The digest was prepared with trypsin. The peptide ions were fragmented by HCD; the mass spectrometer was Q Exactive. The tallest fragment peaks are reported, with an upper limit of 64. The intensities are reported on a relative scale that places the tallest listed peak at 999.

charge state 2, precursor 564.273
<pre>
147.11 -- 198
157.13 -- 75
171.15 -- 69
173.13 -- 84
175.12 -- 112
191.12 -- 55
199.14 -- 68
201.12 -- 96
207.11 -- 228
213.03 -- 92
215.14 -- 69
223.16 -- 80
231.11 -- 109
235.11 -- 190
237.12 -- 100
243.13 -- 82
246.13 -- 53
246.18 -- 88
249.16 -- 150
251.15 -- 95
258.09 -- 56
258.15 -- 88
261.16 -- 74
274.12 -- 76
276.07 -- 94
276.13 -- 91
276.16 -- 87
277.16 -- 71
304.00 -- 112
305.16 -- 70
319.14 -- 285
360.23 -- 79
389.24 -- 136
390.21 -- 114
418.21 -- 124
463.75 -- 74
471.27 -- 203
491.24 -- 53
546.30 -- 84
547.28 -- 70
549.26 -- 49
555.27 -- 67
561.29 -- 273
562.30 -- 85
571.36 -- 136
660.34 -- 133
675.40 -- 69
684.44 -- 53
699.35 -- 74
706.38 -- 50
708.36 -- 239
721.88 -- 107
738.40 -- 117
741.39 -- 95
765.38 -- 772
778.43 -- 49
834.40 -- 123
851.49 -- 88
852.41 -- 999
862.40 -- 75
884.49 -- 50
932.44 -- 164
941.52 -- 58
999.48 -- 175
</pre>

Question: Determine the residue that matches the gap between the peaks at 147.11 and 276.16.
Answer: The interval measures 129.05 and matches glutamate (E), residue mass 129.04.

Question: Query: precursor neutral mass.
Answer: M = (m/z − 1.00728) × 2 = 1126.531 Da.

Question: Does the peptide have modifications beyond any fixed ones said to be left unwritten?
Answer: No, there is none to report.

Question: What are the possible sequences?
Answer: GAFSGFGDLEK
Confidence: 0.99
Other possibilities: none

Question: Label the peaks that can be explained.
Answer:
- y1, 147.11
- y2, 276.16
- y3, 389.24
- y5, 561.29
- y6, 708.36
- y7, 765.38
- y8, 852.41
- y9, 999.48
- b3, 276.13
- y2-H2O, 258.15
- y8-H2O, 834.40
- y9-H2O(2+), 491.24
- prec-H2O(2+), 555.27
- int FS-CO, 207.11
- int LE-CO, 215.14
- int FS, 235.11
- int LE, 243.13

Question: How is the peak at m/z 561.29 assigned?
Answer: m/z 561.29: y5, the last 5 residues (GDLEK), charge 1+.

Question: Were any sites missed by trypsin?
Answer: No, none.